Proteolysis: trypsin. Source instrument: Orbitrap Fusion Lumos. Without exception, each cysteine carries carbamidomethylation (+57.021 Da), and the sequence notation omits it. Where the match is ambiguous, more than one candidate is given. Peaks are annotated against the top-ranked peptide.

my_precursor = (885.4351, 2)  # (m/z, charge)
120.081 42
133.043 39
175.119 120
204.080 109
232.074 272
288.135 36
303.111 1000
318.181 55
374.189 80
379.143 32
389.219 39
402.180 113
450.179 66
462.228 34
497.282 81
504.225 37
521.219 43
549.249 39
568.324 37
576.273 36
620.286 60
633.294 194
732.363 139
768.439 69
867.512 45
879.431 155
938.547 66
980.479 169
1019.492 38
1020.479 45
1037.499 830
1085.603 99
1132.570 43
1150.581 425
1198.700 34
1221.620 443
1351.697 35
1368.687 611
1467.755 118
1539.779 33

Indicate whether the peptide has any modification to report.
No, none.

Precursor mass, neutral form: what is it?
Evaluating 2 × (m/z − 1.00728) gives 1768.856 Da.

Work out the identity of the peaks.
m/z 175.119: y1
m/z 462.228: y4
m/z 576.273: y5
m/z 633.294: y6
m/z 732.363: y7
m/z 879.431: y8
m/z 980.479: y9
m/z 1037.499: y10
m/z 1150.581: y11
m/z 1221.620: y12
m/z 1368.687: y13
m/z 1467.755: y14
m/z 232.074: b2
m/z 303.111: b3
m/z 402.180: b4
m/z 549.249: b5
m/z 620.286: b6
m/z 1019.492: y10-H2O
m/z 1132.570: y11-H2O
m/z 133.043: a1
m/z 204.080: a2
m/z 318.181: AVF internal
m/z 389.219: AAVF internal
m/z 120.081: imm(F)

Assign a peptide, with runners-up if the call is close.
  CAAVFALGTFVGNSAER, probability 99%